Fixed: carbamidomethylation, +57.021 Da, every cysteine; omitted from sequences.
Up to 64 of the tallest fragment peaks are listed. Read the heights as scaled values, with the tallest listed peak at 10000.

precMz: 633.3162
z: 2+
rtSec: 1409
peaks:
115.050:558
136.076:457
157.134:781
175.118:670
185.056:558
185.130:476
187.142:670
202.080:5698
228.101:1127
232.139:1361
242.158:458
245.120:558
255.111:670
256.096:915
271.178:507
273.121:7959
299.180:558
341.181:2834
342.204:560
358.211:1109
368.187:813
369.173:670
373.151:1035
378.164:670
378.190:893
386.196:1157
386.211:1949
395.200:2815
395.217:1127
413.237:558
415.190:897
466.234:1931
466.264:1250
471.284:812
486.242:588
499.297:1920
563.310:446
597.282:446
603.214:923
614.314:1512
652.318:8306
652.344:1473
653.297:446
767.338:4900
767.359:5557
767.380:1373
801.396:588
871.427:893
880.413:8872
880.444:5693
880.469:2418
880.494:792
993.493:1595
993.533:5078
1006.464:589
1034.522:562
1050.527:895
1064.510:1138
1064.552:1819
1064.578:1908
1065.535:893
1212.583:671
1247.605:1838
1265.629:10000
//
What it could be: {"SNALLDWAYGR": "almost certain"}
Modifications: none
Molecular formula: C57H84N16O17
Calculated mass: 1264.6200 Da
Precursor mass error: -1.7 ppm
Share of listed intensity explained: 58%
Order not shown by the fragments: S1-N2
Annotation: precursor (1265.629), y5 (652.318), b3 (273.121), b2 (202.080), y7 (880.444), y8 (993.533), y6 (767.338), y3 (395.200), b4 (386.211), y4 (466.234), b5 (499.297), y9 (1064.552), b6 (614.314), y2 (232.139), internal-DWA (373.151), b3-NH3 (256.096), b8 (871.427), b4-H2O (368.187), y1 (175.118), b3-H2O (255.111), b4-NH3 (369.173), b2-NH3 (185.056), a3 (245.120), internal-ALLD (413.237), Imm-Y (136.076), b6-NH3 (597.282)

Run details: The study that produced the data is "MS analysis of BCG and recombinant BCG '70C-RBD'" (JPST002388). Experimental condition: organism: Mycobacterium bovis BCG; medium: Sauton medium; extract: SDS-PAGE gel band, in-gel trypsin digest. Cleavage enzyme: trypsin. The mass spectrometer used for acquisition was TripleTOF 5600.